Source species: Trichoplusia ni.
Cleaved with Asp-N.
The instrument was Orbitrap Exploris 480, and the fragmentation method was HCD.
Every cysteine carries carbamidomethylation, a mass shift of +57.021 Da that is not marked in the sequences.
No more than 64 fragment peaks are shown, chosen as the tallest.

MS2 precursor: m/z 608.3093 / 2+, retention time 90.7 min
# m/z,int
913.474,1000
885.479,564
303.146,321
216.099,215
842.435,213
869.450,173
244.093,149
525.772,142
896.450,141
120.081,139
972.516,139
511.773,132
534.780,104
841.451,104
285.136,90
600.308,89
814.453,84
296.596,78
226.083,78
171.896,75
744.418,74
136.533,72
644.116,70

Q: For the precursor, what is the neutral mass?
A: First m/z − 1.00728, then × 2: 1214.604 Da.

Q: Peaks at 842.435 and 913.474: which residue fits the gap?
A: Between the peaks lies a gap of 71.039, matching alanine (A), for which the residue mass is 71.037.

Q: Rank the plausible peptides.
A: NEIDRLTAHF (secure, 99%)

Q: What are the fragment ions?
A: imm. F at 120.081; a2 at 216.099; b2-H2O at 226.083; b2 at 244.093; y2-H2O at 285.136; y2 at 303.146; b9++ at 525.772; y6 at 744.418; b7 at 842.435; a8 at 885.479; b8-NH3 at 896.450; b8 at 913.474

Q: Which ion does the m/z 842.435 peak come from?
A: The annotation at m/z 842.435 is b7, which stands for the first 7 residues (NEIDRLT), charge 1+.